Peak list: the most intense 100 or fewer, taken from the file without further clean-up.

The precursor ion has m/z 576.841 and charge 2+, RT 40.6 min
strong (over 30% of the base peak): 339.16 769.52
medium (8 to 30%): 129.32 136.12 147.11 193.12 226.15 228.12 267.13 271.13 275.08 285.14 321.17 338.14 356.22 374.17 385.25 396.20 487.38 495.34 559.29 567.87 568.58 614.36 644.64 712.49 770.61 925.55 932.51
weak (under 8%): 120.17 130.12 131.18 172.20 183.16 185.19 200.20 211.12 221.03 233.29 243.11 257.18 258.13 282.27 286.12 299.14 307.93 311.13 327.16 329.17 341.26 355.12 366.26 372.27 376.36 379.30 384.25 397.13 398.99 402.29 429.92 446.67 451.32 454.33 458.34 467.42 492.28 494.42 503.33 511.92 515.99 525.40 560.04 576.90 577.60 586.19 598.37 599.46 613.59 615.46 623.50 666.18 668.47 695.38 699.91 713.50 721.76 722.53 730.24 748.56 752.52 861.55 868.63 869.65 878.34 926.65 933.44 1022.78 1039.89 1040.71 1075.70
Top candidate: LNGVGPQLVQK 99%
Intensity explained: 45% | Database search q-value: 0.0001 | Protein: Small ribosomal subunit protein uS2 (rpsB, A9W4G3) | Organism: Methylorubrum extorquens | Precursor neutral mass: 1151.667 Da
Fragment ions: 147.11 y1 | 275.08 y2 | 374.17 y3 | 487.38 y4 | 712.49 y6 | 769.52 y7 | 385.25 y7++ | 868.63 y8 | 925.55 y9 | 228.12 b2 | 285.14 b3 | 384.25 b4 | 258.13 y2-NH3 | 598.37 y5-NH3 | 695.38 y6-NH3 | 211.12 b2-NH3 | 267.13 b3-H2O | 366.26 b4-H2O | 861.55 b9-NH3 | 200.20 a2 | 356.22 a4 or y3-H2O | 567.87 p-H2O++ | 713.50 y6 isotope | 770.61 y7 isotope | 926.65 y9 isotope

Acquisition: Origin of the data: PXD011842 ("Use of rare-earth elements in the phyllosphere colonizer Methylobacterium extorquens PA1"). The sample comes from Methylorubrum extorquens PA1. Sample conditions: strain: PA1; material: bacterial cells; setting: in planta (Arabidopsis thaliana phyllosphere). The enzyme used for digestion was trypsin. MS/MS on Orbitrap Fusion, fragmentation by HCD. MS2 resolution: low (0.5 m/z tolerance).